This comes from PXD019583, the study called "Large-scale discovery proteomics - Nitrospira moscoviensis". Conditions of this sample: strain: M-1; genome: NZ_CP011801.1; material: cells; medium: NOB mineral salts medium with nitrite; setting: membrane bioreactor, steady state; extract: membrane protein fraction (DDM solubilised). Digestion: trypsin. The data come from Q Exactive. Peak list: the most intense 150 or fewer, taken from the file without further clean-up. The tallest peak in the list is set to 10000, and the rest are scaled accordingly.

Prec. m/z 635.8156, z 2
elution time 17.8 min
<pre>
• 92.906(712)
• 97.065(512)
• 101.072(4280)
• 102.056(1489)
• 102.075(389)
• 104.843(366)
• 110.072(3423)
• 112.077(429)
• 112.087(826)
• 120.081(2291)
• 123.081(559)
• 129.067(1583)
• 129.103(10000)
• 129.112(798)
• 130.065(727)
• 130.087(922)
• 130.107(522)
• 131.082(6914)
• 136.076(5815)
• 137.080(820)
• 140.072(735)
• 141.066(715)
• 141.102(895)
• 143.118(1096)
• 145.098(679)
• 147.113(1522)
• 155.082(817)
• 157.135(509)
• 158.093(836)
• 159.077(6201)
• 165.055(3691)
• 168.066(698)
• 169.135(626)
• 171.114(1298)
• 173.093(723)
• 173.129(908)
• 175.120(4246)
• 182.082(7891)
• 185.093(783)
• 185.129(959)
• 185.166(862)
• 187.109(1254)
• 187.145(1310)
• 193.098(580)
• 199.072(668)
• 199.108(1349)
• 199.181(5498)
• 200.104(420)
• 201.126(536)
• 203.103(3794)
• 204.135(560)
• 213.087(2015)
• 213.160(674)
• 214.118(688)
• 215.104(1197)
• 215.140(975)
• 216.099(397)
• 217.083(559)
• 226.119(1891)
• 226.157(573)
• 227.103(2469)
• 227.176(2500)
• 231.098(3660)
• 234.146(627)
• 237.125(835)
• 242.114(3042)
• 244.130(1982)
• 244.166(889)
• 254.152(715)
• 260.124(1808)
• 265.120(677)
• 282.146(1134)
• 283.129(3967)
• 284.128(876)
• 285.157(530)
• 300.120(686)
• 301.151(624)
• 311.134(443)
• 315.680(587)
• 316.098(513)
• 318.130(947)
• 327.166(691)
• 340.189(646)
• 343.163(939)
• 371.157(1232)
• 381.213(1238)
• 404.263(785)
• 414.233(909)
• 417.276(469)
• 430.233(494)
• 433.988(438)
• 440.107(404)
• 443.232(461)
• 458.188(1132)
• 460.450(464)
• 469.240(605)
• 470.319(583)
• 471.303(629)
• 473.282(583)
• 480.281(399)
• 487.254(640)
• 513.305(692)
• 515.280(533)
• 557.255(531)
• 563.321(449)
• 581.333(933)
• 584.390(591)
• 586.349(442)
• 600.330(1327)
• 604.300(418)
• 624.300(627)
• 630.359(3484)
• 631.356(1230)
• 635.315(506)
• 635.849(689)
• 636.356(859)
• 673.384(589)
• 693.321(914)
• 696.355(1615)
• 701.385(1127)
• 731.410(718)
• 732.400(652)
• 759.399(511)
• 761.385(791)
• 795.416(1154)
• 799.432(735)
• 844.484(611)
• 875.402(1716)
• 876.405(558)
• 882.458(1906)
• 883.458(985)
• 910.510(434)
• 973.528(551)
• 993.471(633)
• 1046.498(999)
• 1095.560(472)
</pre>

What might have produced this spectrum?
SATESVDKGLTY, probability 0.99

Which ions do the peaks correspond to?
y1+: 182.082
a2+: 131.082
b2+: 159.077
imm Y: 136.076
y2+: 283.129
b3-H2O+: 242.114
y8+: 882.458
b3+: 260.124
b9+: 875.402
y6+: 696.355
imm E: 102.056
b4-H2O+: 371.157
y7+: 795.416
b5-H2O+: 458.188
y8+ M+1: 883.458
internal TES: 318.130
y5+: 581.333
internal DKGL: 414.233
imm Y M+1: 137.080
b2-H2O+: 141.066
internal TES-H2O: 300.120
y2-H2O+: 265.120
internal DKG: 301.151
b9+ M+1: 876.405
b6-H2O+: 557.255
internal SVDK: 430.233
y5-H2O+: 563.321

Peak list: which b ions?
b2, b3 and b9.